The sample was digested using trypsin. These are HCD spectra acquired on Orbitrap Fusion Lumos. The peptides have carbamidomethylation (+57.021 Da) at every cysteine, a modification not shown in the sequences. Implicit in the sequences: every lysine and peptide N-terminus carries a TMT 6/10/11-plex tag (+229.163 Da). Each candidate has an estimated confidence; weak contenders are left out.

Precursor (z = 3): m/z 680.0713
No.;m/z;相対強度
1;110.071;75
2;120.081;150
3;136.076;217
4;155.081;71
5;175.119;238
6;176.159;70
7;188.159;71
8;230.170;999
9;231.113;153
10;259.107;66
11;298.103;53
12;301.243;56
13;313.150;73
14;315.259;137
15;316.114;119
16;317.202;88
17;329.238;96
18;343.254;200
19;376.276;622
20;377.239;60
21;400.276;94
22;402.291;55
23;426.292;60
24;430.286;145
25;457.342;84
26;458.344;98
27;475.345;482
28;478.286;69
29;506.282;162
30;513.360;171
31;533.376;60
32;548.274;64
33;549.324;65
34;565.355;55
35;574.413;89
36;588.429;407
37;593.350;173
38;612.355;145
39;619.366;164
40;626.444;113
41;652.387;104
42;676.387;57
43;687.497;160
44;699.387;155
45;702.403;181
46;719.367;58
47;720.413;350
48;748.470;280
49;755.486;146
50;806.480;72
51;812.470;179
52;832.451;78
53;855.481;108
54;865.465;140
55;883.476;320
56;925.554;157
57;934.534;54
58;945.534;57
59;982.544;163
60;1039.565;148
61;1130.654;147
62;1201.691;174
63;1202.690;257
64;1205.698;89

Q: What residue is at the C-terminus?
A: K (lysine).

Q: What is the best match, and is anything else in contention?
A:
1. FELTYVGPSQVIVK (0.99)

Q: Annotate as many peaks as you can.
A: {"Imm-F": 120.081, "Imm-Y": 136.076, "cleaved tag": 230.170, "int. PSQ": 313.150, "y1": 376.276, "b1": 377.239, "y2": 475.345, "a2": 478.286, "b2": 506.282, "y3": 588.429, "b3": 619.366, "y4": 687.497, "b4-18": 702.403, "b4": 720.413, "a5": 855.481, "b5-18": 865.465, "b5": 883.476, "b6": 982.544, "b7": 1039.565}

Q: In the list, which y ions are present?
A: y1, y2, y3 and y4.

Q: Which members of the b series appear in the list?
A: b1, b2, b3, b4, b5, b6 and b7.